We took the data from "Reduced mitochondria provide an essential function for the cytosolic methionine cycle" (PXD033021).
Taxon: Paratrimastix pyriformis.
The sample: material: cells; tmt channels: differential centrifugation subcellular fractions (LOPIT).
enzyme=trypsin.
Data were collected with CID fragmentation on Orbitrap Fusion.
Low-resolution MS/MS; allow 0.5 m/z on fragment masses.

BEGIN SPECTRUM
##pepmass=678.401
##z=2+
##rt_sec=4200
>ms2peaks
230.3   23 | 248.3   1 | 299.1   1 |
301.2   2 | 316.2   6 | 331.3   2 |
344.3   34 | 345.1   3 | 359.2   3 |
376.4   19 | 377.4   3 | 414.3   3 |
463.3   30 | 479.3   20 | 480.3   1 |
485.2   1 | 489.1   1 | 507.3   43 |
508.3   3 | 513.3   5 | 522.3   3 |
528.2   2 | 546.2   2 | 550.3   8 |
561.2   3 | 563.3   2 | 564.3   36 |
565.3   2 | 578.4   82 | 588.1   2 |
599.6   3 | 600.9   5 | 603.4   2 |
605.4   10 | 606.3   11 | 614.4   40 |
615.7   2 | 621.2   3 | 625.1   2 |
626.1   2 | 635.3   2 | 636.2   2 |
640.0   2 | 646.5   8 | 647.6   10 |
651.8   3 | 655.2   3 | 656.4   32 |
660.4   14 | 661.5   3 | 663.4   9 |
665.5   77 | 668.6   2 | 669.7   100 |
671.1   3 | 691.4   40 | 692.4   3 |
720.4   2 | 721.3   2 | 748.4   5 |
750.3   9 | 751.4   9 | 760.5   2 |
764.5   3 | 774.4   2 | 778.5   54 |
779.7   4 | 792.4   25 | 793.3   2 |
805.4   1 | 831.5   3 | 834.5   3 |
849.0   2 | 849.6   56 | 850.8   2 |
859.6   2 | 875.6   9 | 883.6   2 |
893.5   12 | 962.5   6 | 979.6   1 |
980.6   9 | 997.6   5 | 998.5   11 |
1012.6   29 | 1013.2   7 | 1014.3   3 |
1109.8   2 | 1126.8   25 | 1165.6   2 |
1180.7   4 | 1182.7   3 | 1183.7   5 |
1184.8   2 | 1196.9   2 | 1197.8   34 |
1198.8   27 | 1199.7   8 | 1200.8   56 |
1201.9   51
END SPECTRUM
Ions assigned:
y1: 376.4
y2: 463.3
y3: 564.3
y4: 665.5
y5: 778.5
y6: 849.6
y7: 1012.6
b1: 344.3
b2: 507.3
b3: 578.4
b4: 691.4
b5: 792.4
b6: 893.5
b7: 980.6
y1-NH3: 359.2
y5-H2O: 760.5
y6-H2O: 831.5
b6-H2O: 875.6
b7-H2O: 962.5
a1: 316.2
a2: 479.3
a3: 550.3
a4: 663.4
a5: 764.5
precursor-H2O²⁺: 669.7
y1+i: 377.4
b2+i: 508.3
y3+i: 565.3
b4+i: 692.4
y5+i: 779.7
b5+i: 793.3
y6+i: 850.8
Call: [TMT6plex]-NYALTTSK[TMT6plex] 0.99
Modified residues: a TMT 6/10/11-plex tag on the N-terminus and a TMT 6/10/11-plex tag on K8
Molecular formula: C55[13C]8H104N12[15N]2O18
Calculated mass: 1354.7862 Da
Backbone bonds with an ion: 7 of 7
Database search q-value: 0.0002
Observed mass: 1354.787 Da